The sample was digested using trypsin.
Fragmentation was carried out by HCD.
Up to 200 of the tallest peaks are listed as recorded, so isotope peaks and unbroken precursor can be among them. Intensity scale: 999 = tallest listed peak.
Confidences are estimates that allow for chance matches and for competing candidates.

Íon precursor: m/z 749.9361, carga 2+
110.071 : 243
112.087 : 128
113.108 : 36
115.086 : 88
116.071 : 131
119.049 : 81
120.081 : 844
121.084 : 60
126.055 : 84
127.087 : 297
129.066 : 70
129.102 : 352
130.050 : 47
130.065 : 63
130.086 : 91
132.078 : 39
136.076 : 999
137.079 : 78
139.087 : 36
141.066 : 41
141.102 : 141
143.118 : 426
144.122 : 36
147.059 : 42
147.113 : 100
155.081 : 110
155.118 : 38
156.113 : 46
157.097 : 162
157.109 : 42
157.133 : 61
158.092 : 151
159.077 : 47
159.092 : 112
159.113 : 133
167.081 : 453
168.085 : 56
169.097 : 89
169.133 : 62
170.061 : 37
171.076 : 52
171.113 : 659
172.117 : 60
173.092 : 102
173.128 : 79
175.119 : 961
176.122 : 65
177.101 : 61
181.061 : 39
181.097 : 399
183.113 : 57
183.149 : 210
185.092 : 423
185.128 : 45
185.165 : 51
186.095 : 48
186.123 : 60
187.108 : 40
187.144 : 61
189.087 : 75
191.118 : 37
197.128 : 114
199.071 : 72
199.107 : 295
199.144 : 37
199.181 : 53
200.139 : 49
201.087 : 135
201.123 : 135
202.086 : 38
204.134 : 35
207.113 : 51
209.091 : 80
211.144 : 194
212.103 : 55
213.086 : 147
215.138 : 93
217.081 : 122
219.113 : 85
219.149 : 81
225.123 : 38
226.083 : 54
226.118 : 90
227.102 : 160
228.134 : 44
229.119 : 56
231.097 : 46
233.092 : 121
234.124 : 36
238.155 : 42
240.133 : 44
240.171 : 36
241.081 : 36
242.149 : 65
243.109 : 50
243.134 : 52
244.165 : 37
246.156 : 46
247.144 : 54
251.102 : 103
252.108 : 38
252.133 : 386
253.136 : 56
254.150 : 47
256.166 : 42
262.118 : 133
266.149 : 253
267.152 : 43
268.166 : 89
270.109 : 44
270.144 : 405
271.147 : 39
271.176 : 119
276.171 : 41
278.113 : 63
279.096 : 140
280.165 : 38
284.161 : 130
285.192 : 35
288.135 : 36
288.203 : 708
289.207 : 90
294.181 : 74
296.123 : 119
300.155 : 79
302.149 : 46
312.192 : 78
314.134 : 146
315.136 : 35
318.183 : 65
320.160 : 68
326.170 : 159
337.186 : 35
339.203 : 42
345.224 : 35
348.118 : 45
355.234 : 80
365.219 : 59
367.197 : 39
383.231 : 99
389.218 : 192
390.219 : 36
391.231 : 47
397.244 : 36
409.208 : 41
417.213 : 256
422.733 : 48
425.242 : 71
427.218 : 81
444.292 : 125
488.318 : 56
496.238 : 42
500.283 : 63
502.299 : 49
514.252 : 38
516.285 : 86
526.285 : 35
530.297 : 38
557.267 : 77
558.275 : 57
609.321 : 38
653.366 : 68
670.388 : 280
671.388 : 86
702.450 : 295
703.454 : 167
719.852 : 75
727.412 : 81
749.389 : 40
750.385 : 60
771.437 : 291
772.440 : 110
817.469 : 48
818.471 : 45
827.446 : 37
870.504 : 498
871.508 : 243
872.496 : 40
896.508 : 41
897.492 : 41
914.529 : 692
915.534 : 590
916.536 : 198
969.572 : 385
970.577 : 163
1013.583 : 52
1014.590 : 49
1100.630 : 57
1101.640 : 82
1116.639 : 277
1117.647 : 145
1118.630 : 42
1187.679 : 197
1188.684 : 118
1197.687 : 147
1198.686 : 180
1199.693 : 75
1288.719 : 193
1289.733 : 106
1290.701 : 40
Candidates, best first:
1) IPTAFVVTPEVVAR, probability 99%
Elemental formula: C70H115N17O19
Monoisotopic mass: 1497.8555 Da
Precursor mass error: +1.4 ppm
Share of listed intensity explained: 33%
Backbone bonds with an ion: 11 of 13
Order not fixed by the main ion series: I1-P2, P9-E10
Assignments:
mz,ion
112.087,imm R-NH3
120.081,imm F
121.084,imm F iso1
157.109,y1-H2O
158.092,y1-NH3
175.119,y1
176.122,y1 iso1
183.149,a2
211.144,b2
246.156,y2
252.133,internal-PTA-H2O
253.136,internal-PTA-H2O iso1
270.144,internal-PTA
271.147,internal-PTA iso1
294.181,b3-H2O
302.149,internal-TAF-H2O
312.192,b3
318.183,internal-AFV
320.160,internal-TAF
326.170,internal-PEV
345.224,y3
355.234,a4
365.219,b4-H2O
383.231,b4
397.244,internal-VVTP
417.213,internal-PTAF
425.242,internal-PEVV
427.218,internal-VTPE
444.292,y4
502.299,a5
516.285,internal-PTAFV
530.297,b5
653.366,y6-NH3
670.388,y6
671.388,y6 iso1
771.437,y7
772.440,y7 iso1
870.504,y8
871.508,y8 iso1
969.572,y9
970.577,y9 iso1
1116.639,y10
1117.647,y10 iso1
1187.679,y11
1188.684,y11 iso1
1288.719,y12
1289.733,y12 iso1